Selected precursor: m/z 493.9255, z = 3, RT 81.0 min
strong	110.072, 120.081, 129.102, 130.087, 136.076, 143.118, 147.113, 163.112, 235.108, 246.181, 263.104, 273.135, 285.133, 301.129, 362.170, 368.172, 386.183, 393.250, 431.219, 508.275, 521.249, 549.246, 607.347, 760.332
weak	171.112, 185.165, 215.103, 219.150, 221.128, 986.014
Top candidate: TFHYPGGLVDFVK (very high)
Modifications: none
Molecular formula: C72H102N16O18
Theoretical neutral mass: 1478.7558 Da
Explained intensity: 92%
Neutral mass: 1478.755 Da
Fragment ions: [(110.072, "imm H"), (120.081, "imm F"), (129.102, "y(1)-H2O"), (130.087, "y(1)-NH3"), (136.076, "imm Y"), (143.118, "int(GL-CO)"), (147.113, "y(1)"), (171.112, "int(GL)"), (215.103, "int(VD)"), (221.128, "a(2)"), (235.108, "int(DF-CO)"), (246.181, "y(2)"), (263.104, "int(DF)"), (273.135, "int(HY-CO)"), (285.133, "int(FH)"), (301.129, "int(HY)"), (362.170, "int(VDF)"), (368.172, "b(3)-H2O"), (386.183, "b(3)"), (393.250, "y(3)"), (508.275, "y(4)"), (521.249, "a(4)"), (549.246, "b(4)"), (607.347, "y(5)")]

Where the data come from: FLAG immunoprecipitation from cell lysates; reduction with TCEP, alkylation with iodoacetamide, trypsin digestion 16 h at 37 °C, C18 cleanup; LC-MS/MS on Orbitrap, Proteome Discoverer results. Sample details: organism: Mycobacterium smegmatis; material: cell lysate immunoprecipitate; treatment: anti-FLAG pull-down; time: 12 h growth. The proteins were cleaved with trypsin. Tandem mass spectra were obtained on orbitrap by means of HCD fragmentation.